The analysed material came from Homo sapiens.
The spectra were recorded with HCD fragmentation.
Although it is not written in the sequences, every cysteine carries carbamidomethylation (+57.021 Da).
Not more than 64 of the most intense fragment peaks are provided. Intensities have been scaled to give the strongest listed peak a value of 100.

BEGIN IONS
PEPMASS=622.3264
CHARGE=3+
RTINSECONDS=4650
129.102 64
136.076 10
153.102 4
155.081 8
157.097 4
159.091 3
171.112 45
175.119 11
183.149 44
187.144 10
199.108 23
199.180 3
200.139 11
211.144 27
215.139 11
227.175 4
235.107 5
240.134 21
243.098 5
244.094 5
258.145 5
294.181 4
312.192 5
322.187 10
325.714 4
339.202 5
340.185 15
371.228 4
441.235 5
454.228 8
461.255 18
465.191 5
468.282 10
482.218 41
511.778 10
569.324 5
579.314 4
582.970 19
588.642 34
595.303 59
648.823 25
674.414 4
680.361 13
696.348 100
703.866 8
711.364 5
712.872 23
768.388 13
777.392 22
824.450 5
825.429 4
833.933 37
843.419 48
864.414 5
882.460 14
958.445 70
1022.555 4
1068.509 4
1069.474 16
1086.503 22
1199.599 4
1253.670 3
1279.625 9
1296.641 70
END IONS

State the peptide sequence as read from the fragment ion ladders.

Neutral precursor mass: 1863.957 Da, from m/z 622.3264 at charge 3+.

y fragments, read from the C-terminus, starting with one water and one proton (19.018):
y1 175.119: +156.101 = R
y2 322.187: +147.068 = F
y3 482.218: +160.031 = C(+57.02)
y4 595.303: +113.085 = L/I
y5 696.348: +101.045 = T
y6 843.419: +147.071 = F
y7 958.445: +115.026 = possibly D
y8 1086.503: +128.058 = Q
y9 1199.599: +113.096 = L/I
y10 1296.641: +97.042 = P
The gap from the last y ion to the whole peptide (MH+) is 568.32, which corresponds to a stretch that the mass alone does not identify

b-ion series, N-terminus onward, starting at 1.007 (a proton):
b2 199.108: +198.101 = a gap that could be P + T
b3 312.192: +113.084 = L/I
b4 441.235: +129.043 = E
b5 569.324: +128.089 = K
b(n) 1022.555: +453.231 = a stretch that the mass alone does not identify

What the steps support is (198.101 Da)LEKPLQ(115.026 Da)FTLCFR; they leave the rest open. L = Leu or Ile.

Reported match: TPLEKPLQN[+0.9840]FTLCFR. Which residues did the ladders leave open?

198.101 Da is TP, whose residues add up to 198.100.
115.026 Da is N[+0.9840], whose residues add up to 115.027.
The whole peptide comes to 1863.955 Da, against 1863.957 measured.

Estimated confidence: confident
Assignments: a2 (171.112), y1 (175.119), int(PL-28) (183.149), int(TL-28) (187.144), b2 (199.108), int(PL) (211.144), int(TL) (215.139), int(EK-18) (240.134), int(QN[+0.9840]) (244.094), int(EK) (258.145), b3-18 (294.181), b3 (312.192), y2 (322.187), int(PLQ) (339.202), int(PLE) (340.185), int(LEK) (371.228), b4 (441.235), int(PLQN[+0.9840]) (454.228), y3-17 (465.191), int(PLEK) (468.282), y3 (482.218), b9^2 (511.778), b5 (569.324), y14^3 (588.642), y4 (595.303), y10^2 (648.823), y5 (696.348), y11-18^2 (703.866), y11^2 (712.872), y12-18^2 (768.388), y12^2 (777.392), y13-17^2 (825.429), y13^2 (833.933), y6 (843.419), y14^2 (882.460), y7 (958.445), b9 (1022.555), y8-17 (1069.474), y8 (1086.503), y9 (1199.599), y10-17 (1279.625), y10 (1296.641)